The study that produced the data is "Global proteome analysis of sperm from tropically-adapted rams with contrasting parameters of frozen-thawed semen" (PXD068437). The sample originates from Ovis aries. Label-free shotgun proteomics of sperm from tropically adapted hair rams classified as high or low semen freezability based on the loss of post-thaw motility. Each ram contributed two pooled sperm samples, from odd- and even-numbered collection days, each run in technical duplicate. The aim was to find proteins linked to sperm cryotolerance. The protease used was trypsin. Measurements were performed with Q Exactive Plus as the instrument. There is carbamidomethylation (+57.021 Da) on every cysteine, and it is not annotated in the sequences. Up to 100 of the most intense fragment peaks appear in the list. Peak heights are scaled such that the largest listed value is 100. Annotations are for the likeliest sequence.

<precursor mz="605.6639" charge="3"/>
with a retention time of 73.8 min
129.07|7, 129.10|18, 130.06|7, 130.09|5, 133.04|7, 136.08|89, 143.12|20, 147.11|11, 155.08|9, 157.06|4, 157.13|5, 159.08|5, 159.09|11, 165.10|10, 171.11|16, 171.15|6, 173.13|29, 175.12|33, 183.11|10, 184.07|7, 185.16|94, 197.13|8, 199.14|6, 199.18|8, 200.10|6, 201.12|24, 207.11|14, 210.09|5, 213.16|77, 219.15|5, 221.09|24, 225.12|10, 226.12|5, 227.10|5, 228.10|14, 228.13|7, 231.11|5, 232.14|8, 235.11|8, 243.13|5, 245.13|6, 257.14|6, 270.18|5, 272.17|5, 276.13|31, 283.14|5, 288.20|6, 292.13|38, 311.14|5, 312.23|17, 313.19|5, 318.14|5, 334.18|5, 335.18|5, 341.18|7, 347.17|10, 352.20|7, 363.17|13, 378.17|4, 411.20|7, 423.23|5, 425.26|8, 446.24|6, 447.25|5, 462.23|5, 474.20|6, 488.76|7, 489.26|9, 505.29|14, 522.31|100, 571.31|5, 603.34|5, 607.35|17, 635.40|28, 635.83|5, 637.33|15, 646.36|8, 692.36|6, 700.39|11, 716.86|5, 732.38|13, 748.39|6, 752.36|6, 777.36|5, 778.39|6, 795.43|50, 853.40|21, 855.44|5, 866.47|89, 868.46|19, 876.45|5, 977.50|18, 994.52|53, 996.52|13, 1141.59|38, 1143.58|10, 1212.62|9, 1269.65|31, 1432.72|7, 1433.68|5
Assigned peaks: 175.12 [y1], 288.20 [y2], 425.26 [y3], 522.31 [y4], 635.40 [y5], 795.43 [y6], 866.47 [y7], 994.52 [y8], 1141.59 [y9], 571.31 [y9++], 1212.62 [y10], 1269.65 [y11], 1432.72 [y12], 716.86 [y12++], 213.16 [b2], 312.23 [b3], 505.29 [y4-NH3], 977.50 [y8-NH3], 489.26 [y8-NH3++], 185.16 [a2], 129.07 [internal-GA], 143.12 [internal-VA-CO], 171.11 [internal-VA], 171.15 [internal-VV-CO], 199.14 [internal-VV], 200.10 [internal-QA], 207.11 [internal-AY-CO], 221.09 [internal-YG], 235.11 [internal-AY], 270.18 [internal-VVA], 276.13 [internal-FQ], 292.13 [internal-AYG], 334.18 [internal-VAY], 347.17 [internal-AFQ], 363.17 [internal-AYGA], 133.04 [immonium C(cam)], 136.08 [immonium Y]
Plausible peptides:
1. LVVAYGAFQACLPHLR: confident, 99%
Molecular formula: C84H131N23O20S | Cleavages seen: 14 of 15 | Protein: Zonadhesin (ZAN, A0AC11E957) | Protein positions: 1453-1468 | Measured neutral mass: 1813.970 Da | Residues the ladder does not order: L1-V2